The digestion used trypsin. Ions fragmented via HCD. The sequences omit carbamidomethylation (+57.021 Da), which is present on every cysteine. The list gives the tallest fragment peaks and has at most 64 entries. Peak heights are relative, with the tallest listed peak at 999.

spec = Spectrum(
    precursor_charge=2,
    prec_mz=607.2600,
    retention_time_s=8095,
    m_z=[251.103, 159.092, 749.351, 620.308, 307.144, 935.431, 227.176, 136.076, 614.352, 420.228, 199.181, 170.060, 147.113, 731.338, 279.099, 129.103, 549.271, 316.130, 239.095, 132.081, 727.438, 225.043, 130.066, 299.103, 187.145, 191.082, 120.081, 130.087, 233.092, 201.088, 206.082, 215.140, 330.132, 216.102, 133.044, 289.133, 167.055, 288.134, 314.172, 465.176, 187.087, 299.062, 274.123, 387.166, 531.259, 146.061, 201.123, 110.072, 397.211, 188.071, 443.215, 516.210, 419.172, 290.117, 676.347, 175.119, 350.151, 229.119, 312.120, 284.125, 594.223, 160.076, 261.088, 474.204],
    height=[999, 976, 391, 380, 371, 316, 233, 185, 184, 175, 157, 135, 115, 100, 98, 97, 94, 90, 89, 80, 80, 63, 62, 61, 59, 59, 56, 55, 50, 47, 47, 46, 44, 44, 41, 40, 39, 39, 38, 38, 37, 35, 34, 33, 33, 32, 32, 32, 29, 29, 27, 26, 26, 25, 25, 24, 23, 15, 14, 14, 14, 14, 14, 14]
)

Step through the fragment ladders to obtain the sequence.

Neutral precursor mass: 1212.505 Da, from m/z 607.2600 at charge 2+.

The y ladder begins at 19.018 (water plus a proton) and is read from the C-terminus:
y1 147.113: +128.095 = K
y2 307.144: +160.031 = C(+57.02)
y3 420.228: +113.084 = L/I
y4 549.271: +129.043 = E
y5 620.308: +71.037 = A
y6 749.351: +129.043 = E
y7 935.431: +186.080 = W
Intact peptide (MH+) less the final y ion: 278.08 = possibly D + Y, or M + M(+15.99)

b series (read from the N-terminus; start 1.007, a proton):
b2 279.099: +278.092 = possibly D + Y, or F + M, or M + M(+15.99)
b3 465.176: +186.077 = W
b4 594.223: +129.047 = E

So far the sequence reads [278.092]WEAELCK, with masses in place of the unread parts. Any L could be I.

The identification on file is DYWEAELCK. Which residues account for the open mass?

The gap of 278.092 is DY, calculated 278.090.
Peptide mass: 1212.512 Da (calculated).

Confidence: probable, 90%
Fragment annotation: 129.103 -> y1-H2O, 130.087 -> y1-NH3, 133.044 -> immonium C(cam), 136.076 -> immonium Y, 147.113 -> y1, 159.092 -> immonium W, 201.088 -> internal EA, 251.103 -> a2, 261.088 -> b2-H2O, 274.123 -> internal LC, 279.099 -> b2, 288.134 -> internal WE-CO, 289.133 -> y2-H2O, 290.117 -> y2-NH3, 307.144 -> y2, 312.120 -> internal EAE-H2O, 314.172 -> internal AEL, 316.130 -> internal WE, 330.132 -> internal EAE, 350.151 -> internal YW, 387.166 -> internal WEA, 420.228 -> y3, 443.215 -> internal EAEL, 465.176 -> b3, 474.204 -> internal AELC, 516.210 -> internal WEAE, 531.259 -> y4-H2O, 549.271 -> y4, 594.223 -> b4, 620.308 -> y5, 731.338 -> y6-H2O, 749.351 -> y6, 935.431 -> y7